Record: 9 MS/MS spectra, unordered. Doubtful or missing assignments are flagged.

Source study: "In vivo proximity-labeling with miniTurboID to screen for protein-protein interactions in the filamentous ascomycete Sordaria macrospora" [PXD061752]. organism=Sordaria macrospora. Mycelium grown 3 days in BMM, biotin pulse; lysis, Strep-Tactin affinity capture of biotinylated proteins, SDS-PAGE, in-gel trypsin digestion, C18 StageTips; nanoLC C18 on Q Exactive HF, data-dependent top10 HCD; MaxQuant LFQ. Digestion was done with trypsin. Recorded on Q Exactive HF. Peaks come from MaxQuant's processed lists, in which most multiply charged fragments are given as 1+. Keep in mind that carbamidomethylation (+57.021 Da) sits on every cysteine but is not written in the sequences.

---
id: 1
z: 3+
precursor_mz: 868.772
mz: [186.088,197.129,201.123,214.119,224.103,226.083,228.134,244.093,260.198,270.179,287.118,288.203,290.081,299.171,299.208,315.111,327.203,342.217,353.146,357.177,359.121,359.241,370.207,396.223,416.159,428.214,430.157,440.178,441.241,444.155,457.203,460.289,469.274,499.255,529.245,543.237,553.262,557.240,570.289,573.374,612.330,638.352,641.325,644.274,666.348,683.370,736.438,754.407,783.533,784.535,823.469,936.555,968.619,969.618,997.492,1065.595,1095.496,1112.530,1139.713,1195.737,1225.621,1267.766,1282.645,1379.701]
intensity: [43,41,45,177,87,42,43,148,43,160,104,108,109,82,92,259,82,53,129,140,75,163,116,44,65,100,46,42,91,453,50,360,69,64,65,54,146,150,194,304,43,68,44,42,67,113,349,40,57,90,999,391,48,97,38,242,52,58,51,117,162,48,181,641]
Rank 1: AAAINEIANEDLPGCEISYITAIR [firm, 99%]
Precursor neutral mass: 2603.294 Da
Ion assignments:
186.09 int(AN)
201.12 int(IS)
214.12 b3
226.08 int(NE-H2O)
228.13 int(IN)
244.09 int(NE)
288.20 y2
290.08 int(CE)
299.17 int(AIN)
299.21 a4
315.11 int(PGC)
327.20 b4
342.22 y3-NH3
357.18 int(INE)
359.12 int(NED)
359.24 y3
370.21 int(AAIN)
428.21 int(AINE)
430.16 int(ANED)
441.24 b5
444.16 int(PGCE)
460.29 y4
553.26 b6-NH3
557.24 int(PGCEI)
570.29 b6
573.37 y5
644.27 int(PGCEIS)
666.35 b7-NH3
683.37 b7
736.44 y6
754.41 b8
823.47 y7
936.56 y8
997.49 b10
1065.60 y9
1095.50 b11-NH3
1112.53 b11
1225.62 b12
1282.65 y11

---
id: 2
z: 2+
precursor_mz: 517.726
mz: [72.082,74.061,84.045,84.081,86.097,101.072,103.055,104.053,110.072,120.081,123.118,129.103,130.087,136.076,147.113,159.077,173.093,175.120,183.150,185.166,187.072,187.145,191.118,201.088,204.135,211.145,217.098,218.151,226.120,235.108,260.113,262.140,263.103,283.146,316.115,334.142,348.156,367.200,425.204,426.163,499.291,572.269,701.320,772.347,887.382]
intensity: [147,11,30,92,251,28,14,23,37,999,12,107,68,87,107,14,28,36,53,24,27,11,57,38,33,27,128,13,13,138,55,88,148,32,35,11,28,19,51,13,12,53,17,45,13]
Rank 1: FDAEFYDK [firm, 99%]
Precursor neutral mass: 1033.437 Da
Ion assignments:
84.05 Imm-E-H2O
84.08 Imm-K-NH3
120.08 Imm-F
129.10 y1-H2O
130.09 y1-NH3
136.08 Imm-Y
147.11 y1
159.08 int(DA-CO)
173.09 int(AE-CO)
187.07 int(DA)
201.09 int(AE)
235.11 a2
262.14 y2
263.10 b2
316.12 int(DAE)
334.14 b3
348.16 int(AEF)
425.20 y3
572.27 y4
701.32 y5
772.35 y6
887.38 y7

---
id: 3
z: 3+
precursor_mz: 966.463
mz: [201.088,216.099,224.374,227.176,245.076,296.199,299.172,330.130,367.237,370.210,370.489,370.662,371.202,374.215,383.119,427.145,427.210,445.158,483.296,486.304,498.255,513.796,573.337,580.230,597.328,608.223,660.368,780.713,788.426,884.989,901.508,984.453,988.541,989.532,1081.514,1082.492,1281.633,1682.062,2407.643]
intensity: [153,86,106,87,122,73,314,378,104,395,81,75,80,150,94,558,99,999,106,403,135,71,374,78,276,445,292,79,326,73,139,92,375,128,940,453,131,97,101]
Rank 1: VAVVHISMEEADPHHM[Oxidation]YFQSSPLTR [tentative, 55%]
Precursor neutral mass: 2896.367 Da
Ion assignments:
330.13 int(EEA)
445.16 int(EEAD)
486.30 y4
573.34 y5
660.37 y6
788.43 y7

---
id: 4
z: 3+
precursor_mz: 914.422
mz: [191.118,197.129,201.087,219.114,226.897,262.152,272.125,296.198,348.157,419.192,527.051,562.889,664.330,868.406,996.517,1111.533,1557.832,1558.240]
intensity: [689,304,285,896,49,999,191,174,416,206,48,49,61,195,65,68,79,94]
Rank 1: FAEAPVVSAEQQEEDDKGFSTVDSR [good, 90%]
Precursor neutral mass: 2740.244 Da
Ion assignments:
191.12 a2
197.13 int(PV)
201.09 int(AE)
219.11 b2
262.15 y2
272.13 int(AEA)
296.20 int(PVV)
348.16 b3
419.19 b4
664.33 y6
868.41 y8
996.52 y9
1111.53 y10

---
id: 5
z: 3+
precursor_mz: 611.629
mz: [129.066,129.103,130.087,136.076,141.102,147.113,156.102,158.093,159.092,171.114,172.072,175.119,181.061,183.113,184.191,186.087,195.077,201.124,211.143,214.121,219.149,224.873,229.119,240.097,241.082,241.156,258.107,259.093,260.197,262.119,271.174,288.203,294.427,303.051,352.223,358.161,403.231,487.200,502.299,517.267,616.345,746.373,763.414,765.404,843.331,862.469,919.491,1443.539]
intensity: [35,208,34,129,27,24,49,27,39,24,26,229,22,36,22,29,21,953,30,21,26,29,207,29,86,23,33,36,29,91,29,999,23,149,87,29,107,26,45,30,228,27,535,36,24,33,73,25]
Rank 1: DIEEQNGGAGVFNVDLR [firm, 99%]
Precursor neutral mass: 1831.865 Da
Ion assignments:
129.07 int(GA)
158.09 y1-NH3
172.07 int(NG)
175.12 y1
186.09 int(GGA)
201.12 a2
214.12 int(NV)
229.12 b2
240.10 int(EQ-H2O)
241.08 int(EE-H2O)
258.11 int(EQ)
259.09 int(EE)
262.12 int(FN)
271.17 y2-NH3
288.20 y2
358.16 b3
403.23 y3
487.20 b4
502.30 y4
616.35 y5
763.41 y6
862.47 y7
919.49 y8

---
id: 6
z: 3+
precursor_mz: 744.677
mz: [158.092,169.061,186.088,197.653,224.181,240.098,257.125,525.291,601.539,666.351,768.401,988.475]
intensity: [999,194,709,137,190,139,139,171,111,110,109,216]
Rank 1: NAAGESLEEEDVGYKDVHNR [tentative, 60%]
Precursor neutral mass: 2231.009 Da
Ion assignments:
158.09 a2
169.06 b2-NH3
186.09 b2
240.10 b3-NH3
257.13 b3
525.29 y4
768.40 y6

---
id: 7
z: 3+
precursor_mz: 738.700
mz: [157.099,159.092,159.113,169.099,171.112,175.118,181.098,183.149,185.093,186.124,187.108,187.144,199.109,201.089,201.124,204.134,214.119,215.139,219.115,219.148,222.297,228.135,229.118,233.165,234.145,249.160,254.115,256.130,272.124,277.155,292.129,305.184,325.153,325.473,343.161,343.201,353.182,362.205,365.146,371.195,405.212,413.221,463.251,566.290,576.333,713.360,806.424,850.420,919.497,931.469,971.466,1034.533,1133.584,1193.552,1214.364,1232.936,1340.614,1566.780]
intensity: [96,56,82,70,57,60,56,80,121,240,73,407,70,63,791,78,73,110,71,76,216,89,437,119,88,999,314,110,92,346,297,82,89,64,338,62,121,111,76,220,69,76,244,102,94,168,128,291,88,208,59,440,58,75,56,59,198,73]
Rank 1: IYQPSSVVFDEVHFGGFASK [good, 90%]
Precursor neutral mass: 2213.078 Da
Ion assignments:
234.15 y2
249.16 a2
254.12 int(PSS-H2O)
272.12 int(PSS)
277.16 b2
305.18 y3
371.20 int(PSSV)
405.21 b3
566.29 y6
713.36 y7
850.42 y8
931.47 y9-H2O
1193.55 y11
1340.61 y12

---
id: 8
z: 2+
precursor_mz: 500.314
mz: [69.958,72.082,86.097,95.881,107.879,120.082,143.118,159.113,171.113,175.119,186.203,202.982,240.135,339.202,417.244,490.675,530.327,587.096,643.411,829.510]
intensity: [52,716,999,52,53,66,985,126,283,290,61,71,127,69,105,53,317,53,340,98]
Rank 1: GLSVLLIER [firm, 99%]
Precursor neutral mass: 998.613 Da
Ion assignments:
72.08 Imm-V
86.10 Imm-L/I
143.12 a2
171.11 b2
175.12 y1
240.14 b3-H2O
339.20 b4-H2O
417.24 y3
530.33 y4
643.41 y5
829.51 y7

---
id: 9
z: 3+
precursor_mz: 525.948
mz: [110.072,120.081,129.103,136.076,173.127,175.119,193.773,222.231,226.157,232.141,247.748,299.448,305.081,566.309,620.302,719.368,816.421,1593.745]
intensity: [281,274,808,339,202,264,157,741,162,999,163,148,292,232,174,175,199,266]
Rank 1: FIHAPPPPVATTDGR [good, 90%]
Precursor neutral mass: 1574.822 Da
Ion assignments:
110.07 Imm-H
120.08 Imm-F
175.12 y1
232.14 y2
566.31 b5
620.30 y6
719.37 y7
816.42 y8